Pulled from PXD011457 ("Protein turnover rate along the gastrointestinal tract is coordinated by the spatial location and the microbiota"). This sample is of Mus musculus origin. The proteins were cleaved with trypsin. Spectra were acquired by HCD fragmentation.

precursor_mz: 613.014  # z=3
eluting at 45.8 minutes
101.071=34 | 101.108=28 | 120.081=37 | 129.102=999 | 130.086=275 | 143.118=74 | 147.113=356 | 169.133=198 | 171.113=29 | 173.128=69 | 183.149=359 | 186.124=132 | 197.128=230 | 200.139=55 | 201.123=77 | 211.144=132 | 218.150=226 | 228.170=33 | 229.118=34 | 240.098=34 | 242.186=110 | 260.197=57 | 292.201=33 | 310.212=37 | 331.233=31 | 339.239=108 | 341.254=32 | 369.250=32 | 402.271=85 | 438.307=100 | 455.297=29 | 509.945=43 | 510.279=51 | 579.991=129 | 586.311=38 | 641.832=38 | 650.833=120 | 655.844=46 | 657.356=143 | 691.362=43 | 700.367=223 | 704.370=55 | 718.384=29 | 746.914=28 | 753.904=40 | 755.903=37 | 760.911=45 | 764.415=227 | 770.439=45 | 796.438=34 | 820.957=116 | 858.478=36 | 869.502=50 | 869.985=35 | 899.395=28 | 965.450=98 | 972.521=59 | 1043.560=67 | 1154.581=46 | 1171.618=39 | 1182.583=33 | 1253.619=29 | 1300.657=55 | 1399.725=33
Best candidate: VPLKVEQANNARDALAK
Confidence: firm, 99%
Modified residues: none; Formula: C79H137N25O25; Calculated monoisotopic mass: 1836.0217 Da; Source protein: Unconventional myosin-VI (Myo6, Q64331); Location: 409-425; Taxon: Mus musculus; Precursor neutral mass: 1836.020 Da
Matched peaks:
imm(Q) 101.071
imm(K) 101.108
y1-H2O+ 129.102
y1-NH3+ 130.086
y1+ 147.113
a2+ 169.133
b2+ 197.128
y2-H2O+ 200.139
y2-NH3+ 201.123
b4-NH3++ 211.144
y2+ 218.150
int. KV 228.170
int. VE 229.118
int. LK 242.186
b3-H2O+ 292.201
b3+ 310.212
y3+ 331.233
int. PLK 339.239
int. LKV 341.254
y4+ 402.271
b4+ 438.307
y14+++ 509.945
y14+++ iso1 510.279
y16+++ 579.991
y11++ 586.311
y12-H2O++ 641.832
y12++ 650.833
y13-H2O++ 691.362
y13++ 700.367
b13++ 718.384
b14++ 753.904
y14-NH3++ 755.903
y14++ 764.415
y15++ 820.957
y8+ 858.478
y9+ 972.521
y10+ 1043.560
y11-NH3+ 1154.581
y11+ 1171.618
y12+ 1300.657
y13+ 1399.725